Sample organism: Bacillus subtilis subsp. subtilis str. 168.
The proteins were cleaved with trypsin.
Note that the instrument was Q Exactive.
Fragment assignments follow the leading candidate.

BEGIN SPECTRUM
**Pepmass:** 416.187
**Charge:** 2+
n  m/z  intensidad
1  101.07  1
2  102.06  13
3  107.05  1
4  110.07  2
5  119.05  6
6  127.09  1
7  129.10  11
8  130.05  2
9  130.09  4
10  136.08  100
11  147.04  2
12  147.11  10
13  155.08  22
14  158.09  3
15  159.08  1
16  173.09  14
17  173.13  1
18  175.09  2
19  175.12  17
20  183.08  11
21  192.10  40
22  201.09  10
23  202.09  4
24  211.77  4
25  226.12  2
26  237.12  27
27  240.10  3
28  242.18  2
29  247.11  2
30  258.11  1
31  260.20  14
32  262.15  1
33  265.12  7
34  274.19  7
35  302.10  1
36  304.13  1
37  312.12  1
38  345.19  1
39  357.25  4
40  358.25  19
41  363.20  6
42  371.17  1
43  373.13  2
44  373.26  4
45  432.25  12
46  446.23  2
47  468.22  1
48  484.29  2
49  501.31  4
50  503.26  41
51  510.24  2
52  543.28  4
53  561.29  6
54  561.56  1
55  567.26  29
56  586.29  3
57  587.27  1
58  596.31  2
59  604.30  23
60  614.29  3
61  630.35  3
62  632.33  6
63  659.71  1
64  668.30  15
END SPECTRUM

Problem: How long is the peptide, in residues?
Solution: A total of 7 residues.

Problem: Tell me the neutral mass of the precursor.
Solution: In daltons, 830.359, from (m/z − 1.00728) × 2.

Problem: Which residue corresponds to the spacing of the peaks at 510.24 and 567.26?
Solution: Gap of 57.02 observed, consistent with residue mass 57.02 for glycine (G).

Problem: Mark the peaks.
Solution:
136.08 → imm(Y)
158.09 → y1-NH3
175.12 → y1
237.12 → a2
247.11 → b2-H2O
262.15 → y2
265.12 → b2
304.13 → b3-H2O
345.19 → y3-H2O
363.20 → y3
446.23 → y4-CH4SO
503.26 → y5-CH4SO
510.24 → y4
567.26 → y5
604.30 → y6-CH4SO
668.30 → y6

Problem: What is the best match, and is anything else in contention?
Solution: YTGM[Oxidation]TSR (prob. 0.99)

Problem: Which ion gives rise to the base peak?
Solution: That peak, m/z 136.08, is imm(Y): the immonium ion of tyrosine.

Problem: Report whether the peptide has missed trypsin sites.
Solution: No site was missed.

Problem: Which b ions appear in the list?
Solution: b2.

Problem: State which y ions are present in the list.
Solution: y1, y2, y3, y4, y5 and y6.